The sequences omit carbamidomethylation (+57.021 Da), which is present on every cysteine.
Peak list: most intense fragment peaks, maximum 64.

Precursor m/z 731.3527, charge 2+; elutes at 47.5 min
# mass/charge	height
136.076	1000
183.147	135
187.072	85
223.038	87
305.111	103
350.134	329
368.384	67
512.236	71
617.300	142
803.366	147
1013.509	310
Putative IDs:
1. DAYVPIADGGNNQK	0.90
Mods: none
Formula: C62H96N18O23
Mass error: +0.9 ppm
Explained intensity: 81%
Backbone bonds with an ion: 5 of 13
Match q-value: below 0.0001
From protein: Cps2A (cps2A, Q9ZII9)
Location: 268-281
Measured neutral mass: 1460.691 Da
Stretches of unproven order: D1-A2, P5-I6, A7-D8, G9-K14
Assignments: 617.300 y6; 803.366 y8; 1013.509 y10; 187.072 b2; 350.134 b3; 136.076 imm Y

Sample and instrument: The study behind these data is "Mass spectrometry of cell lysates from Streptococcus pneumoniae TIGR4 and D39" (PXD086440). Species listed for the study: Streptococcus pneumoniae TIGR4 and Streptococcus pneumoniae D39. The sample: strain: D39; genotype: wild type; material: cell lysate; extract: size-exclusion fractions 4-5, >10 kDa, SDS-PAGE band. Protease used: trypsin. Spectrometer: Q Exactive HF.